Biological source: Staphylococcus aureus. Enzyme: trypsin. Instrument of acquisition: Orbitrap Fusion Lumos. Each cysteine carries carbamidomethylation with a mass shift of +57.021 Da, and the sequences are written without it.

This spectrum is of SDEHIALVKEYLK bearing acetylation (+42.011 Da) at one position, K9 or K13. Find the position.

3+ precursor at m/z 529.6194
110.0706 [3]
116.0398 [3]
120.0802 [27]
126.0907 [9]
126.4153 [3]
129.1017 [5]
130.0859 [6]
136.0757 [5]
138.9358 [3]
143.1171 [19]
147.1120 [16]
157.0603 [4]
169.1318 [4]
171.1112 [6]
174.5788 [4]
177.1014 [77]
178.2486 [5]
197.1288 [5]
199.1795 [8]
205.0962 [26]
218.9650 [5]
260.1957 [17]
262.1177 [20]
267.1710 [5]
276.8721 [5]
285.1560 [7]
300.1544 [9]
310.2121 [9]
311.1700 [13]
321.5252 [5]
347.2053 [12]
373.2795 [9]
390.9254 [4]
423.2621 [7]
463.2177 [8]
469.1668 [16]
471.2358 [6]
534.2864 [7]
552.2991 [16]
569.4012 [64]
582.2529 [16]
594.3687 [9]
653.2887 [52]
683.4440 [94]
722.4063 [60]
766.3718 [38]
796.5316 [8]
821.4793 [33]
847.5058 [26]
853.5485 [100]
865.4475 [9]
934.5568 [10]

SDEHIALVK(+42.01)EYLK, modified at K9. y1 at 147.1120, y2 at 260.1957 and y4 at 552.2991: consistent with K9, not with K13.

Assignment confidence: 90%
Annotation: 110.0706 H immonium; 126.0907 K(ac)-NH3 immonium; 129.1017 y1-H2O; 130.0859 y1-NH3; 136.0757 Y immonium; 143.1171 K(ac) immonium; 147.1120 y1; 260.1957 y2; 423.2621 y3; 463.2177 int(K(+42.01)EY); 469.1668 b4; 534.2864 y4-H2O; 552.2991 y4; 582.2529 b5; 653.2887 b6; 722.4063 y5; 766.3718 b7; 821.4793 y6; 865.4475 b8; 934.5568 y7